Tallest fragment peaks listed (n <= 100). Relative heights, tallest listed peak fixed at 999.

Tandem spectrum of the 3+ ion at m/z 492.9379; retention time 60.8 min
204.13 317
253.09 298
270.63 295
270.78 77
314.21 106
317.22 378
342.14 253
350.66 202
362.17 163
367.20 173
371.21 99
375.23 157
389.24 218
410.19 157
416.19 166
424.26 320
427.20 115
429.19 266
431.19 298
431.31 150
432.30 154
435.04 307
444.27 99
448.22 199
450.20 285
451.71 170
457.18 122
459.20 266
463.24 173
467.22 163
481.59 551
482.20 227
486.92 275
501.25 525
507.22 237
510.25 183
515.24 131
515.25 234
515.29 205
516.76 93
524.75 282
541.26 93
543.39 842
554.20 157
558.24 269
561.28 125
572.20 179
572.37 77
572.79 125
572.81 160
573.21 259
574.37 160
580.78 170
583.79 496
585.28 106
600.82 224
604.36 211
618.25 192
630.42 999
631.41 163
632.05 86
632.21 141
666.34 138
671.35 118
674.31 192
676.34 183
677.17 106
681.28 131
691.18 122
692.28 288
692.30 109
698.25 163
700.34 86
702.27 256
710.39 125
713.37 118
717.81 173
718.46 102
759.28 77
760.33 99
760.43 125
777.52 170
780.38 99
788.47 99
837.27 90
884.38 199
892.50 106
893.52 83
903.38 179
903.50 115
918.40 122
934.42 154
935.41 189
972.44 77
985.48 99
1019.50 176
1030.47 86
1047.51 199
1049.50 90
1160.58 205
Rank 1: KFGDHN[Deamidated]FSILIGK
How sure: 0.65
Close rivals: KFGDHNFSILIGK selected as M+1 - 0.25
Either deamidation, or the instrument picked a heavier isotope.
Protein match: TonB-linked outer membrane protein, SusC/RagA family (SAMN05444388_101374, A0A1M5GE35)
Assignments, taking the likeliest candidate: 204.13 [y2], 317.22 [y3], 543.39 [y5], 630.42 [y6], 389.24 [y7++], 892.50 [y8], 515.29 [y9++], 572.81 [y10++], 448.22 [b4], 585.28 [b5], 350.66 [b6++], 934.42 [b8], 1047.51 [b9], 1160.58 [b10], 580.78 [b10++], 666.34 [y12-NH3++], 431.19 [b4-NH3], 342.14 [b6-NH3++], 459.20 [b8-NH3++], 1030.47 [b9-NH3], 515.24 [b9-H2O++], 1019.50 [a9], 486.92 [prec-H2O+++], 314.21 [internal-SIL], 457.18 [internal-FGDH]

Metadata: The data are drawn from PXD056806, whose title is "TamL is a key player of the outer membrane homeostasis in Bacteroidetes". The sample originates from Flavobacterium johnsoniae. Conditions of this sample: medium: CYE medium. Enzymatic digestion was performed using trypsin. Instrument used: timsTOF Pro.